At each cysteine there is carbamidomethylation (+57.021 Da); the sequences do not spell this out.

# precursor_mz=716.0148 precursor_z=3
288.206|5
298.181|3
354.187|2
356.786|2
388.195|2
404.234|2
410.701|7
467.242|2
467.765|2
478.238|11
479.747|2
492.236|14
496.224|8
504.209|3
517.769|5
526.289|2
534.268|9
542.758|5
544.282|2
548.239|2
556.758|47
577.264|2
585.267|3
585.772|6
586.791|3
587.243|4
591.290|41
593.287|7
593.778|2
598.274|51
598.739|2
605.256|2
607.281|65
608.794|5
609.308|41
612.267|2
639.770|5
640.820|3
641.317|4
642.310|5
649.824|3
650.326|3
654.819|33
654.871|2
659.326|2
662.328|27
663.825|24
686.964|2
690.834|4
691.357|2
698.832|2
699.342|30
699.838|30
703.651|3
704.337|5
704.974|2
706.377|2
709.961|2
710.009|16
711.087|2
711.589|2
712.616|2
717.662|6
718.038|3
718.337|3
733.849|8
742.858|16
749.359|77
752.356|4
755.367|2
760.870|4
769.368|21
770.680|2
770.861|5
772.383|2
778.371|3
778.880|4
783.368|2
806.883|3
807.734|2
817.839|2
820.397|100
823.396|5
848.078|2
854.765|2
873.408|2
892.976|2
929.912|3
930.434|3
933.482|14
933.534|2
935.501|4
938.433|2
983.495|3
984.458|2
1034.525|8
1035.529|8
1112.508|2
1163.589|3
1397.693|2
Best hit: SRHDLPNYETIASAGMDLR (confidence 0.99)
Elemental formula: C90H144N28O31S; Matched intensity: 78%; Bonds covered: 12 of 18; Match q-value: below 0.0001; Measured neutral mass: 2145.023 Da; Residues whose order the peaks leave open: S1-D4, P6-N7, M16-D17, L18-R19
Annotation: 534.268 y4, 591.290 y5, 662.328 y6, 749.359 y7, 933.482 y9, 467.242 y9^2, 1034.525 y10, 517.769 y10^2, 769.368 y14^2, 496.224 b4, 609.308 b5, 820.397 b7, 410.701 b7^2, 492.236 b8^2, 1112.508 b9, 556.758 b9^2, 607.281 b10^2, 663.825 b11^2, 699.342 b12^2, 742.858 b13^2, 778.371 b14^2, 806.883 b15^2, 929.912 b17^2, 548.239 b9-17^2, 598.274 b10-18^2, 654.819 b11-18^2, 690.834 b12-17^2, 733.849 b13-18^2, 710.009 p-18^3, 504.209 int(PNYE), 605.256 int(PNYET), 718.337 int(PNYETI), 699.838 b12^2 iso1, 1035.529 y10 iso1

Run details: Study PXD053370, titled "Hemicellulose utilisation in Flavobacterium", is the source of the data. The biological source of the sample is Flavobacterium sp. F52. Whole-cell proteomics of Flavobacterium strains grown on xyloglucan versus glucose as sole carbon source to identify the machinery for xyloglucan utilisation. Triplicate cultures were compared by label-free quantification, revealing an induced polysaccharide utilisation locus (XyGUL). Digestion was done with trypsin. MS/MS acquired on Orbitrap Fusion.